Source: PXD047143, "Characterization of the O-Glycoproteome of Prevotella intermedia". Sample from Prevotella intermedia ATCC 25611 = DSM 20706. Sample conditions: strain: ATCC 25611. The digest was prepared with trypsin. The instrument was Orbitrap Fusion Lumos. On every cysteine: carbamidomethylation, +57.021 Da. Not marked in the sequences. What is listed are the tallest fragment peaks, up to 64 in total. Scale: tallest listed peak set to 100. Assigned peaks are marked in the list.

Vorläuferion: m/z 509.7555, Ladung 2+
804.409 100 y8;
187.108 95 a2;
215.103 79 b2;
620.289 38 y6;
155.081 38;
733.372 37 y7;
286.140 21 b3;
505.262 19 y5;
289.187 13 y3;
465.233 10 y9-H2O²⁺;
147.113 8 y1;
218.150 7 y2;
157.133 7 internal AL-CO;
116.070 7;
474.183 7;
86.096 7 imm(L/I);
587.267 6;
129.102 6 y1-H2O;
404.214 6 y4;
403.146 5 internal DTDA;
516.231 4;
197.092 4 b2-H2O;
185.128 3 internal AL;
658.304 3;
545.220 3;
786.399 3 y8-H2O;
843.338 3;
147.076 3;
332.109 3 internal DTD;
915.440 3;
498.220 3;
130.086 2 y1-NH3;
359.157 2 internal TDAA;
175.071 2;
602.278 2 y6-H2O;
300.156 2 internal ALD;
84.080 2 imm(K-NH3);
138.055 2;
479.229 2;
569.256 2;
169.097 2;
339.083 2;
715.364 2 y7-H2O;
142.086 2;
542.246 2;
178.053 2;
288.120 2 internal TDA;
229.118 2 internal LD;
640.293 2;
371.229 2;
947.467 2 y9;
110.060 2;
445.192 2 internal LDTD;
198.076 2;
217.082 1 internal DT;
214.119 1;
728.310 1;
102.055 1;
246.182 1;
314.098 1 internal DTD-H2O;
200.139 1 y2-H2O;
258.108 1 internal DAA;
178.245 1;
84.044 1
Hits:
1. AE[Methyl]ALDTDAAK (90%)
Molecular formula: C42H71N11O18 | Theoretical neutral mass: 1017.4979 Da | Error: -1.4 ppm | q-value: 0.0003 | Residues whose order the peaks leave open: none